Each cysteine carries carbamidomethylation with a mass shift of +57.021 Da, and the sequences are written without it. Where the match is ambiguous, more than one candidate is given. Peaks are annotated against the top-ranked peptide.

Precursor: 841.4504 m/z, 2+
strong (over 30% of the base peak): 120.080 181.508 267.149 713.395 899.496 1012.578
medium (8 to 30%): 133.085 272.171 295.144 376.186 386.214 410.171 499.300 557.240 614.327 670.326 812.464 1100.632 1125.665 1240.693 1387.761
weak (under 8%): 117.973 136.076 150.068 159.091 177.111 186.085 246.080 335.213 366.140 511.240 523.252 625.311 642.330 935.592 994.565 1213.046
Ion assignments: y_2 at 272.171 | y_3 at 386.214 | y_4 at 499.300 | y_5 at 614.327 | y_6 at 713.395 | y_7 at 812.464 | y_8 at 899.496 | y_9 at 1012.578 | y_10 at 1125.665 | y_11 at 1240.693 | y_12 at 1387.761 | b_2 at 295.144 | b_4 at 557.240 | b_5 at 670.326 | y_9-H2O at 994.565 | a_2 at 267.149 | a_5 at 642.330 | int FDI at 376.186 | int FFD at 410.171 | imm. F at 120.080
Likeliest peptide: FFFDILSVVDLNPR
Probability correct: 0.99
Elemental formula: C81H120N18O21; Theoretical neutral mass: 1680.8875 Da; Precursor error: -0.8 ppm; Matched intensity: 75%; Bonds covered: 11 of 13; Species: Homo sapiens; Neutral mass: 1680.886 Da; Order taken from the database: P13-R14

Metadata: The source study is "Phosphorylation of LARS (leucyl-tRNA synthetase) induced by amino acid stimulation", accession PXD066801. The sample under study is from Homo sapiens. Recorded for this sample: strain: HEK293T; material: cells; genotype: overexpression of FLAG-tagged LARS; extract: anti-FLAG affinity purification, in-gel digest of LARS band. Protease: trypsin. The instrument used was Orbitrap Eclipse.